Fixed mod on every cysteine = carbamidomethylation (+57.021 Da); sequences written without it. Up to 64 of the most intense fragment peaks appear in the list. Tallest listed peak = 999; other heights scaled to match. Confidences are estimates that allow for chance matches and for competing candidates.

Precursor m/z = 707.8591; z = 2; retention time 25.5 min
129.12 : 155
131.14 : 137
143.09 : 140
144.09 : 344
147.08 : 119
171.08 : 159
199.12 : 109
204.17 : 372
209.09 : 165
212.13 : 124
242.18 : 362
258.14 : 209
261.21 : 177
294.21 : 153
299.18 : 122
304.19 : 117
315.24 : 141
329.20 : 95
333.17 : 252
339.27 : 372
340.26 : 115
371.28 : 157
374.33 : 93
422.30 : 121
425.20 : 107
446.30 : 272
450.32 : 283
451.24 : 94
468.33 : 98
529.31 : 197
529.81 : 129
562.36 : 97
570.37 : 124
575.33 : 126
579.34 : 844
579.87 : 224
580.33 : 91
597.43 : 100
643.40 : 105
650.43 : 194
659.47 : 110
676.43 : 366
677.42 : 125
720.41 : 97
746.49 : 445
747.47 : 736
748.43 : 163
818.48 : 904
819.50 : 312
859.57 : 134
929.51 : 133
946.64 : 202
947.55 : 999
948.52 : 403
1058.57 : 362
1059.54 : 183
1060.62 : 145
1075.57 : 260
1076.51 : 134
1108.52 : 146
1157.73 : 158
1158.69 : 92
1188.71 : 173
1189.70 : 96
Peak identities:
  947.55 y9
  818.48 y8
  579.34 b5-18
  747.47 y7
  948.52 y9 M+1
  204.17 y2
  676.43 y6
  1058.57 y10-17
  819.50 y8 M+1
  450.32 b4-18
  446.30 y4
  1075.57 y10
  333.17 y3
  650.43 b6-18
  1059.54 y10-17 M+1
  1188.71 y11
  209.09 b2-18
  748.43 y7 M+1
  129.12 y1-18
  315.24 y3-18
  1076.51 y10 M+1
  929.51 y9-18
  575.33 y5
  677.42 y6 M+1
  147.08 y1
  340.26 b3
  199.12 a2
  643.40 y12(2+)
  597.43 b5
  468.33 b4
  1189.70 y11 M+1
  374.33 y7(2+)
Match: EPLQEAATELEGK
Certainty: 99%
Also possible: none
Elemental formula: C60H99N15O24
Share of listed intensity explained: 62%
Backbone bonds with an ion: 12 of 12
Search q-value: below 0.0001
Protein match: Short-chain dehydrogenase/reductase SDR (Nmar_1043, A9A3K7)
Organism: Nitrosopumilus maritimus
Order not shown by the fragments: none

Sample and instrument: Organism(s): Nitrosopumilus maritimus SCM1. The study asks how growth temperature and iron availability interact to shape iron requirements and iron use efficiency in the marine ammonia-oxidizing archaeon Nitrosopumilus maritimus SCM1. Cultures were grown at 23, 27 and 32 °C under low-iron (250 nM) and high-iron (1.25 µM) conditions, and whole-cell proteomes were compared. Sample conditions: strain: SCM1; material: whole cells; medium: trace metal clean medium with 1 mM ammonia. Digestion of the proteins employed trypsin. The measurements were made on Orbitrap Fusion. Fragment tolerance: 0.5 m/z.